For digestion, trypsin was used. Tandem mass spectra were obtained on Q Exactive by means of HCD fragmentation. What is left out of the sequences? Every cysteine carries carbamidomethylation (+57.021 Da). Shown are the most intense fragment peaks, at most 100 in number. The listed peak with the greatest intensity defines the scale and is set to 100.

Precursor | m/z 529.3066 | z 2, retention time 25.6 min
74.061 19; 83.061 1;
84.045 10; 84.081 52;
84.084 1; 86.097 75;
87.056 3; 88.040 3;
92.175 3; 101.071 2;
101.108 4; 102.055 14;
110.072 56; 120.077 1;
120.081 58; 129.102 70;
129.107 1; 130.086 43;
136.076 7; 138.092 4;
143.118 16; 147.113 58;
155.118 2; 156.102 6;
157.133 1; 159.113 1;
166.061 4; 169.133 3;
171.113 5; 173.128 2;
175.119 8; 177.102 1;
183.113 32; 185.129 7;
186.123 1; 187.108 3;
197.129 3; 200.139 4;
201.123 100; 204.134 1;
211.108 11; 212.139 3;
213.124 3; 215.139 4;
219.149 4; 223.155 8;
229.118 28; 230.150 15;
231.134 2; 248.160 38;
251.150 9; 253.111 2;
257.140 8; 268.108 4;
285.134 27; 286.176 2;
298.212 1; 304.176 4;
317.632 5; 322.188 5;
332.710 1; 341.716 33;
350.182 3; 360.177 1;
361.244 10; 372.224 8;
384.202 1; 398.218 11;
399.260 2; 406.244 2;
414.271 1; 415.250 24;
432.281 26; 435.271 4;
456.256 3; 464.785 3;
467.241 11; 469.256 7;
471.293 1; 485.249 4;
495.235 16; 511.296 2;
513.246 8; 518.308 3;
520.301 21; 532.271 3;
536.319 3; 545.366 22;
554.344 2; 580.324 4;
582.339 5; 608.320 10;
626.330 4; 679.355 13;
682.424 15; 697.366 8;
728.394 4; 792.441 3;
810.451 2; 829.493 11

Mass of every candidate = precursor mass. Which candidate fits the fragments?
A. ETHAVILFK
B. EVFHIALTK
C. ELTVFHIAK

Candidate B, EVFHIALTK.

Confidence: near certain
Peaks accounted for: T immonium at 74.06, E-H2O immonium at 84.05, K-NH3 immonium at 84.08, L/I immonium at 86.10, K immonium at 101.11, a1 at 102.06, H immonium at 110.07, F immonium at 120.08, y1-H2O at 129.10, y1-NH3 at 130.09, y1 at 147.11, internal IA-CO at 157.13, internal IA at 185.13, internal LT-H2O at 197.13, a2 at 201.12, b2-H2O at 211.11, internal LT at 215.14, internal HI-CO at 223.16, b2 at 229.12, y2-H2O at 230.15, y2-NH3 at 231.13, y2 at 248.16, internal HI at 251.15, internal FH-CO at 257.14, internal FH at 285.13, internal ALT at 286.18, internal IAL at 298.21, internal HIA at 322.19, y6-H2O++ at 332.71, y6++ at 341.72, y3 at 361.24, internal VFH at 384.20, internal FHI at 398.22, internal IALT at 399.26, y7-H2O++ at 406.24, y4-H2O at 414.27, y7++ at 415.25, y4 at 432.28, internal HIAL at 435.27, b8++ at 456.26, y8++ at 464.79, internal FHIA at 469.26, a4 at 485.25, b4-H2O at 495.24, b4 at 513.25, precursor-H2O++ at 520.30, y5 at 545.37, b5-H2O at 608.32, b5 at 626.33, b6-H2O at 679.36, y6 at 682.42, b6 at 697.37, b7-H2O at 792.44, b7 at 810.45, y7 at 829.49